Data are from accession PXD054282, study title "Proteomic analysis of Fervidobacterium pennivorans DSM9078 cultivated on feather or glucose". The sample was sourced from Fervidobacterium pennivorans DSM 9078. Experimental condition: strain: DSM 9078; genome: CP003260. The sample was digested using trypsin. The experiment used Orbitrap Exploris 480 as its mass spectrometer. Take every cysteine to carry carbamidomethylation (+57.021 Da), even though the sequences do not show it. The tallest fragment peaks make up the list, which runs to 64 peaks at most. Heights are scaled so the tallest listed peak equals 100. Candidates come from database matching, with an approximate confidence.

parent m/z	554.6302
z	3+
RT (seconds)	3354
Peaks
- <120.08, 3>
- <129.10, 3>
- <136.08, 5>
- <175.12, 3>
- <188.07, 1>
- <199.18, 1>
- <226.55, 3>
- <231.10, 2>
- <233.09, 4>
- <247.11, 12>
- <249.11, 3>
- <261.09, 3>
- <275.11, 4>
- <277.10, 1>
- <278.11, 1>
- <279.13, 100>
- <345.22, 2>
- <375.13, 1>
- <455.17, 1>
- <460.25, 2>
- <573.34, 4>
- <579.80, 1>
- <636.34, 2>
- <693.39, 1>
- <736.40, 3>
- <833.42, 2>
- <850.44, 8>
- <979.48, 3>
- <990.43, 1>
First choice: GGYIIISHDRDFLR
Match probability: 90%
Modified residues: none; Theoretical neutral mass: 1660.8685 Da; Precursor error: +0.1 ppm; Intensity explained: 8%; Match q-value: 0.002; Species: Fervidobacterium pennivorans; Order not fixed by the main ion series: G1-Y3, I6-L13
Ion assignments: y(1) = 175.12 | y(9)^2+ = 579.80 | y(10)^2+ = 636.34 | b(3) = 278.11 | immonium F = 120.08 | immonium Y = 136.08